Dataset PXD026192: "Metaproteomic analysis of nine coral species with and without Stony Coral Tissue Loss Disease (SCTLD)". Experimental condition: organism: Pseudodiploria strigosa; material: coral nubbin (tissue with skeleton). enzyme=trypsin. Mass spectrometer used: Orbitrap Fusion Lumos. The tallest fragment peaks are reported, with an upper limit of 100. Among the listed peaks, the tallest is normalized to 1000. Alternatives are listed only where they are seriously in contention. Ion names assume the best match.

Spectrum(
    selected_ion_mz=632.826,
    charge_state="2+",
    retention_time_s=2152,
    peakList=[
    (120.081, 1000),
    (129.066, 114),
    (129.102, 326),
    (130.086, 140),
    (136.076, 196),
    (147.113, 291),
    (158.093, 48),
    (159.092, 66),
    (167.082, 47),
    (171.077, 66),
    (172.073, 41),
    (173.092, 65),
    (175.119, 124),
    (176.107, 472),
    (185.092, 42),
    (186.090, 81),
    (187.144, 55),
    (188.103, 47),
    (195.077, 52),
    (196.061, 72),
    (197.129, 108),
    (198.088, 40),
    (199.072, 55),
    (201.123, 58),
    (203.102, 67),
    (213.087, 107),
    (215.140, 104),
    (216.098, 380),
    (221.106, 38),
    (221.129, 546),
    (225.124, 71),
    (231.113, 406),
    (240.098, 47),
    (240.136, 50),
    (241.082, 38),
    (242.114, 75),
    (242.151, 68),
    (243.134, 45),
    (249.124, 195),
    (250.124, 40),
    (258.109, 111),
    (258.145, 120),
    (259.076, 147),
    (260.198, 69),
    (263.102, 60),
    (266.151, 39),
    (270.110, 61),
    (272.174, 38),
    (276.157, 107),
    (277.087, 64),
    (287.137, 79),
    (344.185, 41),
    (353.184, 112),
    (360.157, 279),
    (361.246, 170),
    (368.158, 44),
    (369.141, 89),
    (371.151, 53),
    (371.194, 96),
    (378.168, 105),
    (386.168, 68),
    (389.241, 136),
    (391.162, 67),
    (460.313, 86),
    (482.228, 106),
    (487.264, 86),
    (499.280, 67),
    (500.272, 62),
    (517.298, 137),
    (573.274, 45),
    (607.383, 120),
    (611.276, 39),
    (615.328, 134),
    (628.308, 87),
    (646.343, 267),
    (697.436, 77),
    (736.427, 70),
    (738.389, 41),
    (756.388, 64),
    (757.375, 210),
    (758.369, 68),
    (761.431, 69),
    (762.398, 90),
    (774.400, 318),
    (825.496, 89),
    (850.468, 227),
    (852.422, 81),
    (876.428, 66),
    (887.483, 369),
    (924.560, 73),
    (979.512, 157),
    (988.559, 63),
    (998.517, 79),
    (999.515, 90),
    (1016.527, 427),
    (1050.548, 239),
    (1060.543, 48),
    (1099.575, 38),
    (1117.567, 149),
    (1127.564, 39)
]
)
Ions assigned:
- y1, 147.113
- y2, 276.157
- y3, 389.241
- y4, 517.298
- y5, 646.343
- y6, 774.400
- y7, 887.483
- y8, 1016.527
- y9, 1117.567
- b2, 249.124
- b3, 378.168
- y1-H2O, 129.102
- y1-NH3, 130.086
- y2-H2O, 258.145
- y4-NH3, 500.272
- y6-H2O, 756.388
- y6-NH3, 757.375
- y8-H2O, 998.517
- y9-H2O, 1099.575
- b2-H2O, 231.113
- b3-H2O, 360.157
- a2, 221.129
- int(EI-CO), 215.140
- int(EI-H2O), 225.124
- int(QE-H2O), 240.098
- int(IQ), 242.151
- int(EI), 243.134
- int(QE), 258.109
- int(TEI), 344.185
- int(EIQ-H2O), 353.184
- int(QEQ-H2O), 368.158
- int(EIQ), 371.194
- int(QEQ), 386.168
- imm(F), 120.081
- y8-H2O+i, 999.515
Hits:
* FTEIQEQLEK, 99%
Chemical formula: C56H89N13O20
Share of listed intensity explained: 53%
Cleavages seen: 9 of 9
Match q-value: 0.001